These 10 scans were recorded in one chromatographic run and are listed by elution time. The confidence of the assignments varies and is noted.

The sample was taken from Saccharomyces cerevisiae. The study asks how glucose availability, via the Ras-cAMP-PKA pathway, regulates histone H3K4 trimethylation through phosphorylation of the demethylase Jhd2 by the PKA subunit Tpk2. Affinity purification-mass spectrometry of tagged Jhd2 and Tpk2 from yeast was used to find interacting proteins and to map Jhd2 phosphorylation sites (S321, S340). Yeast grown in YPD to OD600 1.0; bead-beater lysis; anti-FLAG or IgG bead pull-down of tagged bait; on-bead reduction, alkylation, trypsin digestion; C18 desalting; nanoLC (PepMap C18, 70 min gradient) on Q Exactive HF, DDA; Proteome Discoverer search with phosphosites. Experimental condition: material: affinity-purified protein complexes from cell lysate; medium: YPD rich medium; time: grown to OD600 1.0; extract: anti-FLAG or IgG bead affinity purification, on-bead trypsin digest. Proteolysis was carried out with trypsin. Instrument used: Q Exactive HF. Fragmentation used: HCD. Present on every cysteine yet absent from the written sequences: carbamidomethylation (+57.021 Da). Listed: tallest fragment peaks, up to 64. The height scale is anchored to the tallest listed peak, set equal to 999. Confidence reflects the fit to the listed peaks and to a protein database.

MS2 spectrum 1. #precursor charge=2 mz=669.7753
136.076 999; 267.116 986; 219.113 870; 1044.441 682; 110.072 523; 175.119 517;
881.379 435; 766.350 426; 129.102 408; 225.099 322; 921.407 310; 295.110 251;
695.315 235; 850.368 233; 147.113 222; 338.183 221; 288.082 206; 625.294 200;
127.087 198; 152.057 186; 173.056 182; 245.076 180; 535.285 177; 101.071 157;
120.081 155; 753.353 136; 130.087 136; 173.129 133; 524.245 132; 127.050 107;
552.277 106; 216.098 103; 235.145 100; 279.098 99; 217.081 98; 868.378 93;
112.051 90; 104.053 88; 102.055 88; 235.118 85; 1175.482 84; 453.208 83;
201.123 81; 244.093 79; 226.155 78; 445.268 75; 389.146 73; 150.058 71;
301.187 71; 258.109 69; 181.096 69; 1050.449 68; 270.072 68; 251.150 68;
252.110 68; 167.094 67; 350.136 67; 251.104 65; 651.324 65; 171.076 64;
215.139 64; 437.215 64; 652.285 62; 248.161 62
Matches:
1. YMYDACSTTAR - very strong, 99%
Formula: C55H83N15O20S2; Bond coverage: 7 of 10; Species: Saccharomyces cerevisiae; Order not shown by the fragments: S7-A10
Fragment annotation:
136.076 999 [immonium Y]; 267.116 986 [a(2)+]; 219.113 870 [n/a]; 1044.441 682 [y(9)+]; 110.072 523 [n/a]; 175.119 517 [y(1)+];
881.379 435 [y(8)+]; 766.350 426 [y(7)+]; 129.102 408 [n/a]; 225.099 322 [n/a]; 921.407 310 [n/a]; 295.110 251 [b(2)+];
695.315 235 [y(6)+]; 850.368 233 [n/a]; 147.113 222 [n/a]; 338.183 221 [n/a]; 288.082 206 [n/a]; 625.294 200 [n/a];
127.087 198 [n/a]; 152.057 186 [n/a]; 173.056 182 [n/a]; 245.076 180 [n/a]; 535.285 177 [y(5)+]; 101.071 157 [n/a];
120.081 155 [n/a]; 753.353 136 [n/a]; 130.087 136 [n/a]; 173.129 133 [n/a]; 524.245 132 [n/a]; 127.050 107 [n/a];
552.277 106 [n/a]; 216.098 103 [n/a]; 235.145 100 [n/a]; 279.098 99 [n/a]; 217.081 98 [n/a]; 868.378 93 [n/a];
112.051 90 [n/a]; 104.053 88 [immonium M]; 102.055 88 [n/a]; 235.118 85 [n/a]; 1175.482 84 [y(10)+]; 453.208 83 [n/a];
201.123 81 [n/a]; 244.093 79 [n/a]; 226.155 78 [n/a]; 445.268 75 [n/a]; 389.146 73 [n/a]; 150.058 71 [n/a];
301.187 71 [n/a]; 258.109 69 [n/a]; 181.096 69 [n/a]; 1050.449 68 [n/a]; 270.072 68 [n/a]; 251.150 68 [n/a];
252.110 68 [n/a]; 167.094 67 [n/a]; 350.136 67 [YDA internal]; 251.104 65 [n/a]; 651.324 65 [n/a]; 171.076 64 [n/a];
215.139 64 [n/a]; 437.215 64 [n/a]; 652.285 62 [n/a]; 248.161 62 [n/a]

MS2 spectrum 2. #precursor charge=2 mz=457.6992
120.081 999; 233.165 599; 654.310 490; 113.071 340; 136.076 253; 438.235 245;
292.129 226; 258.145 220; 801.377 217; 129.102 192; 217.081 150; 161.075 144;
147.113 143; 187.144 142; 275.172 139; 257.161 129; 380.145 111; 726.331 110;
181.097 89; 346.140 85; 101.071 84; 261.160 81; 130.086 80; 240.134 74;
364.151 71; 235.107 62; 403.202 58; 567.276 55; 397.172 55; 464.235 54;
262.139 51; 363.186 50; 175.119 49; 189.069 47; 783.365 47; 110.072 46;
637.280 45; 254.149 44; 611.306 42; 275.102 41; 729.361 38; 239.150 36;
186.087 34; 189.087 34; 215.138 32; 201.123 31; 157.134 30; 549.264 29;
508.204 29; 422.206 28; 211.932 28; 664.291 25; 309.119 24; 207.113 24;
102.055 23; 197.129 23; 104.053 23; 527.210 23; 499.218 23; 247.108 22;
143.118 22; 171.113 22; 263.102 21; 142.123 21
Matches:
1. GMDFTTDK - strong, 95%
Formula: C38H59N9O15S; Bond coverage: 6 of 7; Order not shown by the fragments: G1-M2
Fragment annotation:
120.081 999 [immonium F]; 233.165 599 [n/a]; 654.310 490 [n/a]; 113.071 340 [n/a]; 136.076 253 [n/a]; 438.235 245 [n/a];
292.129 226 [n/a]; 258.145 220 [n/a]; 801.377 217 [n/a]; 129.102 192 [y(1)-H2O+]; 217.081 150 [n/a]; 161.075 144 [a(2)+];
147.113 143 [y(1)+]; 187.144 142 [n/a]; 275.172 139 [n/a]; 257.161 129 [n/a]; 380.145 111 [n/a]; 726.331 110 [y(6)+];
181.097 89 [n/a]; 346.140 85 [DFT-H2O internal]; 101.071 84 [n/a]; 261.160 81 [n/a]; 130.086 80 [y(1)-NH3+]; 240.134 74 [n/a];
364.151 71 [DFT internal]; 235.107 62 [n/a]; 403.202 58 [n/a]; 567.276 55 [n/a]; 397.172 55 [n/a]; 464.235 54 [y(4)+];
262.139 51 [y(2)+]; 363.186 50 [y(3)+]; 175.119 49 [n/a]; 189.069 47 [b(2)+]; 783.365 47 [n/a]; 110.072 46 [n/a];
637.280 45 [n/a]; 254.149 44 [n/a]; 611.306 42 [y(5)+]; 275.102 41 [n/a]; 729.361 38 [n/a]; 239.150 36 [n/a];
186.087 34 [n/a]; 189.087 34 [n/a]; 215.138 32 [n/a]; 201.123 31 [n/a]; 157.134 30 [n/a]; 549.264 29 [n/a];
508.204 29 [n/a]; 422.206 28 [n/a]; 211.932 28 [n/a]; 664.291 25 [n/a]; 309.119 24 [n/a]; 207.113 24 [n/a];
102.055 23 [n/a]; 197.129 23 [n/a]; 104.053 23 [immonium M]; 527.210 23 [n/a]; 499.218 23 [n/a]; 247.108 22 [n/a];
143.118 22 [n/a]; 171.113 22 [n/a]; 263.102 21 [n/a]; 142.123 21 [n/a]

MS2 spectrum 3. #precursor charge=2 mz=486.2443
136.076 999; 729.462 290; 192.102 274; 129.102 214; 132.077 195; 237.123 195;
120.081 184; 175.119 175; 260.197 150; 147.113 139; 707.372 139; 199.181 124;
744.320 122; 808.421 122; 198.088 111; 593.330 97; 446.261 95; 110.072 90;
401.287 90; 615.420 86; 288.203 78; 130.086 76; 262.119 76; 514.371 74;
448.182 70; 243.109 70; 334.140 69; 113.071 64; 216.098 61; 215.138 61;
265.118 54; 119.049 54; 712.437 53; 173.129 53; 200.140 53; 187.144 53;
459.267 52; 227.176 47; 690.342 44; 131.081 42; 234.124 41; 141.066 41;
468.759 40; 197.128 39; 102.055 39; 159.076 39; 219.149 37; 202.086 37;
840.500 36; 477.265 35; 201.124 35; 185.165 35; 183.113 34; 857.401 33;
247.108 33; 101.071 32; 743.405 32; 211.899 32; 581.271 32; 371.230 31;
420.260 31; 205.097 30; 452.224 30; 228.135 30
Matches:
1. YTNFGEIK - very strong, 99%
Formula: C45H66N10O14; Bond coverage: 6 of 7; Order not shown by the fragments: G5-E6
Fragment annotation:
136.076 999 [immonium Y]; 729.462 290 [n/a]; 192.102 274 [n/a]; 129.102 214 [y(1)-H2O+]; 132.077 195 [n/a]; 237.123 195 [a(2)+];
120.081 184 [immonium F]; 175.119 175 [n/a]; 260.197 150 [y(2)+]; 147.113 139 [y(1)+]; 707.372 139 [y(6)+]; 199.181 124 [n/a];
744.320 122 [n/a]; 808.421 122 [y(7)+]; 198.088 111 [n/a]; 593.330 97 [y(5)+]; 446.261 95 [y(4)+]; 110.072 90 [n/a];
401.287 90 [n/a]; 615.420 86 [n/a]; 288.203 78 [n/a]; 130.086 76 [y(1)-NH3+]; 262.119 76 [n/a]; 514.371 74 [n/a];
448.182 70 [NFGE internal]; 243.109 70 [n/a]; 334.140 69 [FGE internal]; 113.071 64 [n/a]; 216.098 61 [n/a]; 215.138 61 [n/a];
265.118 54 [b(2)+]; 119.049 54 [n/a]; 712.437 53 [n/a]; 173.129 53 [n/a]; 200.140 53 [n/a]; 187.144 53 [n/a];
459.267 52 [n/a]; 227.176 47 [n/a]; 690.342 44 [y(6)-NH3+]; 131.081 42 [n/a]; 234.124 41 [n/a]; 141.066 41 [n/a];
468.759 40 [n/a]; 197.128 39 [n/a]; 102.055 39 [immonium E]; 159.076 39 [n/a]; 219.149 37 [n/a]; 202.086 37 [n/a];
840.500 36 [n/a]; 477.265 35 [n/a]; 201.124 35 [n/a]; 185.165 35 [n/a]; 183.113 34 [n/a]; 857.401 33 [n/a];
247.108 33 [b(2)-H2O+]; 101.071 32 [n/a]; 743.405 32 [n/a]; 211.899 32 [n/a]; 581.271 32 [n/a]; 371.230 31 [y(3)-H2O+];
420.260 31 [n/a]; 205.097 30 [n/a]; 452.224 30 [n/a]; 228.135 30 [n/a]

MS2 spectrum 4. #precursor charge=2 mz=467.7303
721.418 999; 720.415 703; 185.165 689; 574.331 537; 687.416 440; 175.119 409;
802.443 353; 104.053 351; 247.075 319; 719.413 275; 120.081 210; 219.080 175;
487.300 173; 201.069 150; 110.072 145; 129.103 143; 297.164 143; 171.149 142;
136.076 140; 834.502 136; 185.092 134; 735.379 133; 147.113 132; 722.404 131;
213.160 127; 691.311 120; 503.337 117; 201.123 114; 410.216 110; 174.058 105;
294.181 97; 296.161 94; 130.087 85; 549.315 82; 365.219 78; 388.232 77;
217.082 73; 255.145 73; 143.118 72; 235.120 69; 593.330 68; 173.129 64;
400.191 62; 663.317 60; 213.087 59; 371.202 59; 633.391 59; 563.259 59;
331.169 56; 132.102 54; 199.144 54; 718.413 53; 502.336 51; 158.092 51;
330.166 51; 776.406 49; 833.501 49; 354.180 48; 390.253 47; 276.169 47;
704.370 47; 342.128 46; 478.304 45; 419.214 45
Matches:
1. DPEDIAFK - strong, 90%
Formula: C42H63N9O15; Bond coverage: 7 of 7; Species: Saccharomyces cerevisiae; Order not shown by the fragments: none
Fragment annotation:
721.418 999 [n/a]; 720.415 703 [n/a]; 185.165 689 [n/a]; 574.331 537 [n/a]; 687.416 440 [n/a]; 175.119 409 [n/a];
802.443 353 [n/a]; 104.053 351 [n/a]; 247.075 319 [n/a]; 719.413 275 [n/a]; 120.081 210 [immonium F]; 219.080 175 [n/a];
487.300 173 [n/a]; 201.069 150 [n/a]; 110.072 145 [n/a]; 129.103 143 [y(1)-H2O+]; 297.164 143 [n/a]; 171.149 142 [n/a];
136.076 140 [n/a]; 834.502 136 [n/a]; 185.092 134 [a(2)+]; 735.379 133 [n/a]; 147.113 132 [y(1)+]; 722.404 131 [n/a];
213.160 127 [n/a]; 691.311 120 [n/a]; 503.337 117 [n/a]; 201.123 114 [n/a]; 410.216 110 [y(7)++]; 174.058 105 [n/a];
294.181 97 [y(2)+]; 296.161 94 [n/a]; 130.087 85 [y(1)-NH3+]; 549.315 82 [n/a]; 365.219 78 [y(3)+]; 388.232 77 [n/a];
217.082 73 [n/a]; 255.145 73 [n/a]; 143.118 72 [n/a]; 235.120 69 [n/a]; 593.330 68 [y(5)+]; 173.129 64 [n/a];
400.191 62 [n/a]; 663.317 60 [n/a]; 213.087 59 [b(2)+]; 371.202 59 [n/a]; 633.391 59 [n/a]; 563.259 59 [n/a];
331.169 56 [n/a]; 132.102 54 [n/a]; 199.144 54 [n/a]; 718.413 53 [n/a]; 502.336 51 [n/a]; 158.092 51 [n/a];
330.166 51 [n/a]; 776.406 49 [n/a]; 833.501 49 [n/a]; 354.180 48 [n/a]; 390.253 47 [n/a]; 276.169 47 [y(2)-H2O+];
704.370 47 [n/a]; 342.128 46 [b(3)+]; 478.304 45 [y(4)+]; 419.214 45 [n/a]

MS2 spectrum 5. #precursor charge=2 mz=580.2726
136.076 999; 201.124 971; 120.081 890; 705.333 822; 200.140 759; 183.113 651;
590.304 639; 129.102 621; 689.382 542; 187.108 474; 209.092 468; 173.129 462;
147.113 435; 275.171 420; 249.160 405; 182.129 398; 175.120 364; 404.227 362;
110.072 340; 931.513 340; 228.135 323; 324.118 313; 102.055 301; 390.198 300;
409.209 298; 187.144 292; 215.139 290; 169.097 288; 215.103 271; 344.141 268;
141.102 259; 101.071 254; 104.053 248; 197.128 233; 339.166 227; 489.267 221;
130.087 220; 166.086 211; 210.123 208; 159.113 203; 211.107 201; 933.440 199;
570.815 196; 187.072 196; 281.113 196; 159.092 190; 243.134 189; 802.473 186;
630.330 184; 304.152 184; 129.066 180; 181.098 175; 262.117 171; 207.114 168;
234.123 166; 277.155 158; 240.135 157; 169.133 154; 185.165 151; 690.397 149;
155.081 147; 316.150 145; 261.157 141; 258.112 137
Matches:
1. EPDIDWSAAR - very strong, 99%
Formula: C50H74N14O18; Bond coverage: 5 of 9; Species: Saccharomyces cerevisiae; Order not shown by the fragments: E1-P2, D3-I4, S7-A9
Fragment annotation:
136.076 999 [n/a]; 201.124 971 [n/a]; 120.081 890 [n/a]; 705.333 822 [y(6)+]; 200.140 759 [n/a]; 183.113 651 [n/a];
590.304 639 [y(5)+]; 129.102 621 [n/a]; 689.382 542 [n/a]; 187.108 474 [n/a]; 209.092 468 [b(2)-H2O+]; 173.129 462 [n/a];
147.113 435 [n/a]; 275.171 420 [n/a]; 249.160 405 [n/a]; 182.129 398 [n/a]; 175.120 364 [y(1)+]; 404.227 362 [y(4)+];
110.072 340 [n/a]; 931.513 340 [n/a]; 228.135 323 [n/a]; 324.118 313 [b(3)-H2O+]; 102.055 301 [a(1)+]; 390.198 300 [n/a];
409.209 298 [n/a]; 187.144 292 [n/a]; 215.139 290 [n/a]; 169.097 288 [n/a]; 215.103 271 [n/a]; 344.141 268 [n/a];
141.102 259 [n/a]; 101.071 254 [n/a]; 104.053 248 [n/a]; 197.128 233 [n/a]; 339.166 227 [n/a]; 489.267 221 [n/a];
130.087 220 [n/a]; 166.086 211 [n/a]; 210.123 208 [n/a]; 159.113 203 [n/a]; 211.107 201 [n/a]; 933.440 199 [y(8)+];
570.815 196 [n/a]; 187.072 196 [n/a]; 281.113 196 [n/a]; 159.092 190 [immonium W]; 243.134 189 [n/a]; 802.473 186 [n/a];
630.330 184 [n/a]; 304.152 184 [n/a]; 129.066 180 [n/a]; 181.098 175 [n/a]; 262.117 171 [n/a]; 207.114 168 [n/a];
234.123 166 [n/a]; 277.155 158 [n/a]; 240.135 157 [n/a]; 169.133 154 [n/a]; 185.165 151 [n/a]; 690.397 149 [n/a];
155.081 147 [n/a]; 316.150 145 [n/a]; 261.157 141 [n/a]; 258.112 137 [n/a]

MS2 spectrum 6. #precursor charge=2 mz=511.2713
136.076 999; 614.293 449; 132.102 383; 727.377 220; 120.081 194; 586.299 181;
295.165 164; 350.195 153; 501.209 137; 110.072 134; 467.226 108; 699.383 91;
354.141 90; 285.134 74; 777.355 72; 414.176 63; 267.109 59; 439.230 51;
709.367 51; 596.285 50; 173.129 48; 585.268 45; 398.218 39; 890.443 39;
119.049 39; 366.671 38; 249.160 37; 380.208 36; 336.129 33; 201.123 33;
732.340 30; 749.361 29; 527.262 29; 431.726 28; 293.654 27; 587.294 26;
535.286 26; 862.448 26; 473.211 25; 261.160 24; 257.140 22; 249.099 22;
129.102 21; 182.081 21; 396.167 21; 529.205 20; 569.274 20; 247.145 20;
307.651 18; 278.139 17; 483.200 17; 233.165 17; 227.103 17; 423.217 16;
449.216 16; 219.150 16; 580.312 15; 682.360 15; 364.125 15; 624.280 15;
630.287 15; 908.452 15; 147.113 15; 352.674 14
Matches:
1. LSEHFLYL - very strong, 98%
Formula: C50H72N10O13; Bond coverage: 6 of 7; Species: Saccharomyces cerevisiae; Order not shown by the fragments: E3-H4
Fragment annotation:
136.076 999 [immonium Y]; 614.293 449 [b(5)+]; 132.102 383 [y(1)+]; 727.377 220 [b(6)+]; 120.081 194 [immonium F]; 586.299 181 [a(5)+];
295.165 164 [y(2)+]; 350.195 153 [n/a]; 501.209 137 [SEHF internal]; 110.072 134 [immonium H]; 467.226 108 [b(4)+]; 699.383 91 [a(6)+];
354.141 90 [SEH internal]; 285.134 74 [HF internal]; 777.355 72 [n/a]; 414.176 63 [EHF internal]; 267.109 59 [EH internal]; 439.230 51 [a(4)+];
709.367 51 [b(6)-H2O+]; 596.285 50 [b(5)-H2O+]; 173.129 48 [a(2)+]; 585.268 45 [n/a]; 398.218 39 [HFL internal]; 890.443 39 [b(7)+];
119.049 39 [n/a]; 366.671 38 [n/a]; 249.160 37 [n/a]; 380.208 36 [n/a]; 336.129 33 [SEH-H2O internal]; 201.123 33 [b(2)+];
732.340 30 [n/a]; 749.361 29 [n/a]; 527.262 29 [EHFL internal]; 431.726 28 [n/a]; 293.654 27 [n/a]; 587.294 26 [n/a];
535.286 26 [n/a]; 862.448 26 [a(7)+]; 473.211 25 [n/a]; 261.160 24 [FL internal]; 257.140 22 [HF-CO internal]; 249.099 22 [EH-H2O internal];
129.102 21 [n/a]; 182.081 21 [n/a]; 396.167 21 [EHF-H2O internal]; 529.205 20 [n/a]; 569.274 20 [n/a]; 247.145 20 [n/a];
307.651 18 [b(5)++]; 278.139 17 [n/a]; 483.200 17 [n/a]; 233.165 17 [FL-CO internal]; 227.103 17 [n/a]; 423.217 16 [n/a];
449.216 16 [b(4)-H2O+]; 219.150 16 [n/a]; 580.312 15 [n/a]; 682.360 15 [n/a]; 364.125 15 [n/a]; 624.280 15 [n/a];
630.287 15 [n/a]; 908.452 15 [y(7)+]; 147.113 15 [n/a]; 352.674 14 [n/a]

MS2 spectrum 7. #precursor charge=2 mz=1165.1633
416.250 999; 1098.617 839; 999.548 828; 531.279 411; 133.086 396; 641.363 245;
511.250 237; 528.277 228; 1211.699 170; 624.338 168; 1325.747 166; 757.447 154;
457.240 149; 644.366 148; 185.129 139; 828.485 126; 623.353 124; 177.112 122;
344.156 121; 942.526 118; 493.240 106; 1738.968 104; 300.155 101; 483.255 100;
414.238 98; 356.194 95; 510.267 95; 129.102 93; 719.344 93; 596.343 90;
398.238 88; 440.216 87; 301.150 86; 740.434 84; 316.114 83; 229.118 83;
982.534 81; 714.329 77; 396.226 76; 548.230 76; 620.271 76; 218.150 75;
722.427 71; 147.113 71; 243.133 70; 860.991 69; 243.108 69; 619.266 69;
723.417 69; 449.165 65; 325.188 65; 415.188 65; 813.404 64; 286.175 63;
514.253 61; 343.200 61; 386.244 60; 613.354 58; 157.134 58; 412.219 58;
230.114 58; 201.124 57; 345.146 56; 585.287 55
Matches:
1. LATGANIVGNALIDPTAKISSTAK with an M+3 precursor - strong, 90%
Formula: C101H176N28O34; Bond coverage: 11 of 23; Species: Saccharomyces cerevisiae; Order not shown by the fragments: L1-A2, G9-A11, L12-K18, I19-T22
Fragment annotation:
416.250 999 [KISS internal]; 1098.617 839 [y(23)-NH3++]; 999.548 828 [n/a]; 531.279 411 [n/a]; 133.086 396 [n/a]; 641.363 245 [b(7)+];
511.250 237 [b(6)-NH3+]; 528.277 228 [b(6)+]; 1211.699 170 [n/a]; 624.338 168 [b(7)-NH3+]; 1325.747 166 [n/a]; 757.447 154 [n/a];
457.240 149 [n/a]; 644.366 148 [n/a]; 185.129 139 [b(2)+]; 828.485 126 [n/a]; 623.353 124 [b(7)-H2O+]; 177.112 122 [n/a];
344.156 121 [TGAN internal]; 942.526 118 [n/a]; 493.240 106 [n/a]; 1738.968 104 [n/a]; 300.155 101 [n/a]; 483.255 100 [n/a];
414.238 98 [b(5)+]; 356.194 95 [GANI internal]; 510.267 95 [b(6)-H2O+]; 129.102 93 [y(1)-H2O+]; 719.344 93 [n/a]; 596.343 90 [n/a];
398.238 88 [ANIV internal]; 440.216 87 [n/a]; 301.150 86 [ATGA internal]; 740.434 84 [b(8)+]; 316.114 83 [n/a]; 229.118 83 [n/a];
982.534 81 [b(11)+]; 714.329 77 [n/a]; 396.226 76 [b(5)-H2O+]; 548.230 76 [n/a]; 620.271 76 [n/a]; 218.150 75 [y(2)+];
722.427 71 [b(8)-H2O+]; 147.113 71 [y(1)+]; 243.133 70 [n/a]; 860.991 69 [b(18)++]; 243.108 69 [GAN internal]; 619.266 69 [n/a];
723.417 69 [b(8)-NH3+]; 449.165 65 [n/a]; 325.188 65 [b(4)-H2O+]; 415.188 65 [n/a]; 813.404 64 [n/a]; 286.175 63 [b(3)+];
514.253 61 [n/a]; 343.200 61 [b(4)+]; 386.244 60 [a(5)+]; 613.354 58 [n/a]; 157.134 58 [a(2)+]; 412.219 58 [n/a];
230.114 58 [ATG internal]; 201.124 57 [y(2)-NH3+]; 345.146 56 [n/a]; 585.287 55 [n/a]

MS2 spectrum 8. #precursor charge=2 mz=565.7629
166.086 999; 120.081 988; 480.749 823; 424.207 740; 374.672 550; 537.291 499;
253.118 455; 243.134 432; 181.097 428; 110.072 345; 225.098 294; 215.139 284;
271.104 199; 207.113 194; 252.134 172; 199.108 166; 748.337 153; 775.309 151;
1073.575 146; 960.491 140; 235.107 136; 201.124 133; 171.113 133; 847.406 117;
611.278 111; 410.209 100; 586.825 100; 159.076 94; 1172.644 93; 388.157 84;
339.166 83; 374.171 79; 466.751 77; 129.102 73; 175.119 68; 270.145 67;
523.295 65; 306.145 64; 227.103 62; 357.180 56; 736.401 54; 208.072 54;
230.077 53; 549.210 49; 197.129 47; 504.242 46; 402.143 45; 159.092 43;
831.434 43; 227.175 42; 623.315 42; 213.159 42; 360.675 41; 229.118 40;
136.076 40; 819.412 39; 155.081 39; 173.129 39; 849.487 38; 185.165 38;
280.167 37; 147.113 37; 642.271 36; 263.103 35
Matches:
1. LEIPEFMHD - moderate, 70%
Fragment annotation:
166.086 999 [n/a]; 120.081 988 [immonium F]; 480.749 823 [n/a]; 424.207 740 [n/a]; 374.672 550 [n/a]; 537.291 499 [n/a];
253.118 455 [n/a]; 243.134 432 [b(2)+]; 181.097 428 [n/a]; 110.072 345 [immonium H]; 225.098 294 [n/a]; 215.139 284 [a(2)+];
271.104 199 [y(2)+]; 207.113 194 [n/a]; 252.134 172 [n/a]; 199.108 166 [n/a]; 748.337 153 [n/a]; 775.309 151 [y(6)+];
1073.575 146 [n/a]; 960.491 140 [n/a]; 235.107 136 [n/a]; 201.124 133 [n/a]; 171.113 133 [n/a]; 847.406 117 [n/a];
611.278 111 [n/a]; 410.209 100 [n/a]; 586.825 100 [n/a]; 159.076 94 [n/a]; 1172.644 93 [n/a]; 388.157 84 [y(6)++];
339.166 83 [n/a]; 374.171 79 [PEF internal]; 466.751 77 [n/a]; 129.102 73 [n/a]; 175.119 68 [n/a]; 270.145 67 [n/a];
523.295 65 [n/a]; 306.145 64 [n/a]; 227.103 62 [n/a]; 357.180 56 [n/a]; 736.401 54 [n/a]; 208.072 54 [n/a];
230.077 53 [n/a]; 549.210 49 [y(4)+]; 197.129 47 [n/a]; 504.242 46 [n/a]; 402.143 45 [y(3)+]; 159.092 43 [n/a];
831.434 43 [n/a]; 227.175 42 [n/a]; 623.315 42 [n/a]; 213.159 42 [n/a]; 360.675 41 [n/a]; 229.118 40 [n/a];
136.076 40 [n/a]; 819.412 39 [n/a]; 155.081 39 [n/a]; 173.129 39 [n/a]; 849.487 38 [n/a]; 185.165 38 [n/a];
280.167 37 [n/a]; 147.113 37 [n/a]; 642.271 36 [PEFMH internal]; 263.103 35 [n/a]

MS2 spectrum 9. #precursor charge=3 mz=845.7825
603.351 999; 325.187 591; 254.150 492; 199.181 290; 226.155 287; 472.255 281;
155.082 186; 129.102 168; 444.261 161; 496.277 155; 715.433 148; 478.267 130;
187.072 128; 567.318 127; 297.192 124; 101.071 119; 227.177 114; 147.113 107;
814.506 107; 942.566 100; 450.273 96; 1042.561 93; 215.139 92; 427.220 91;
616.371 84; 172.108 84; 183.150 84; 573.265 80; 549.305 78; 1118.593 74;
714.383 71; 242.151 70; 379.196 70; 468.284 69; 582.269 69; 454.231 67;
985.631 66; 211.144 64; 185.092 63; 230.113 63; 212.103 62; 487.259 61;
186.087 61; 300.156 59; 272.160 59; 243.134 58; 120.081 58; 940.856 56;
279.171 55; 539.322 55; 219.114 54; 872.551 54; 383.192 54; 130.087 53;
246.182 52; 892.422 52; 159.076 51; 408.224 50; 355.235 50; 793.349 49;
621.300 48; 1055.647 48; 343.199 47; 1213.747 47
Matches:
1. DAIPEVSHAGDVSTTLQVVNELLK - strong, 90%
Formula: C110H183N29O39; Bond coverage: 8 of 23; Species: Saccharomyces cerevisiae; Order not shown by the fragments: D1-A2, P4-T15, N20-L23
Fragment annotation:
603.351 999 [n/a]; 325.187 591 [n/a]; 254.150 492 [n/a]; 199.181 290 [n/a]; 226.155 287 [n/a]; 472.255 281 [n/a];
155.082 186 [n/a]; 129.102 168 [y(1)-H2O+]; 444.261 161 [n/a]; 496.277 155 [n/a]; 715.433 148 [y(6)+]; 478.267 130 [n/a];
187.072 128 [b(2)+]; 567.318 127 [n/a]; 297.192 124 [n/a]; 101.071 119 [immonium Q]; 227.177 114 [n/a]; 147.113 107 [y(1)+];
814.506 107 [y(7)+]; 942.566 100 [y(8)+]; 450.273 96 [n/a]; 1042.561 93 [n/a]; 215.139 92 [n/a]; 427.220 91 [n/a];
616.371 84 [y(5)+]; 172.108 84 [n/a]; 183.150 84 [n/a]; 573.265 80 [n/a]; 549.305 78 [n/a]; 1118.593 74 [y(21)++];
714.383 71 [n/a]; 242.151 70 [n/a]; 379.196 70 [b(4)-H2O+]; 468.284 69 [n/a]; 582.269 69 [n/a]; 454.231 67 [n/a];
985.631 66 [n/a]; 211.144 64 [n/a]; 185.092 63 [n/a]; 230.113 63 [n/a]; 212.103 62 [n/a]; 487.259 61 [n/a];
186.087 61 [n/a]; 300.156 59 [b(3)+]; 272.160 59 [a(3)+]; 243.134 58 [n/a]; 120.081 58 [n/a]; 940.856 56 [n/a];
279.171 55 [n/a]; 539.322 55 [n/a]; 219.114 54 [n/a]; 872.551 54 [n/a]; 383.192 54 [n/a]; 130.087 53 [y(1)-NH3+];
246.182 52 [n/a]; 892.422 52 [n/a]; 159.076 51 [a(2)+]; 408.224 50 [n/a]; 355.235 50 [n/a]; 793.349 49 [n/a];
621.300 48 [n/a]; 1055.647 48 [y(9)+]; 343.199 47 [n/a]; 1213.747 47 [n/a]

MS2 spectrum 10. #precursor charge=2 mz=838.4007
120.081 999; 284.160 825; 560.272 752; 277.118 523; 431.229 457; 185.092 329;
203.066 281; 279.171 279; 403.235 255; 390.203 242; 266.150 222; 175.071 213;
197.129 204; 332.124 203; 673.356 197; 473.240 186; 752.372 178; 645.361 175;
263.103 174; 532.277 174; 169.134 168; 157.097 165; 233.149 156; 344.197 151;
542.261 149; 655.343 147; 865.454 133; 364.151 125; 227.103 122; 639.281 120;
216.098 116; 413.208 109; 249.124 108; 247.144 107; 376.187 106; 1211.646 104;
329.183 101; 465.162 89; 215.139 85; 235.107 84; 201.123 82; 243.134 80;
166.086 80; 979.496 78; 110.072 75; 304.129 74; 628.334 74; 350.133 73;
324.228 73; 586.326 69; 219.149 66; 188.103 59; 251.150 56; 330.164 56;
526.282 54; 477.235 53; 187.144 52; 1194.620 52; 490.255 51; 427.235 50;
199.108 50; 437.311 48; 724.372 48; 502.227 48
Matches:
1. DSFDPEFQHLLNTI - moderate, 70%
Fragment annotation:
120.081 999 [immonium F]; 284.160 825 [n/a]; 560.272 752 [n/a]; 277.118 523 [n/a]; 431.229 457 [n/a]; 185.092 329 [n/a];
203.066 281 [b(2)+]; 279.171 279 [n/a]; 403.235 255 [n/a]; 390.203 242 [n/a]; 266.150 222 [n/a]; 175.071 213 [a(2)+];
197.129 204 [n/a]; 332.124 203 [b(3)-H2O+]; 673.356 197 [n/a]; 473.240 186 [n/a]; 752.372 178 [PEFQHL internal]; 645.361 175 [n/a];
263.103 174 [n/a]; 532.277 174 [n/a]; 169.134 168 [n/a]; 157.097 165 [n/a]; 233.149 156 [y(2)+]; 344.197 151 [n/a];
542.261 149 [n/a]; 655.343 147 [n/a]; 865.454 133 [n/a]; 364.151 125 [n/a]; 227.103 122 [n/a]; 639.281 120 [n/a];
216.098 116 [n/a]; 413.208 109 [n/a]; 249.124 108 [n/a]; 247.144 107 [n/a]; 376.187 106 [n/a]; 1211.646 104 [y(10)+];
329.183 101 [y(3)-H2O+]; 465.162 89 [b(4)+]; 215.139 85 [y(2)-H2O+]; 235.107 84 [n/a]; 201.123 82 [n/a]; 243.134 80 [n/a];
166.086 80 [n/a]; 979.496 78 [n/a]; 110.072 75 [immonium H]; 304.129 74 [n/a]; 628.334 74 [n/a]; 350.133 73 [b(3)+];
324.228 73 [n/a]; 586.326 69 [n/a]; 219.149 66 [n/a]; 188.103 59 [n/a]; 251.150 56 [n/a]; 330.164 56 [y(3)-NH3+];
526.282 54 [n/a]; 477.235 53 [n/a]; 187.144 52 [n/a]; 1194.620 52 [y(10)-NH3+]; 490.255 51 [n/a]; 427.235 50 [n/a];
199.108 50 [n/a]; 437.311 48 [n/a]; 724.372 48 [n/a]; 502.227 48 [PEFQ internal]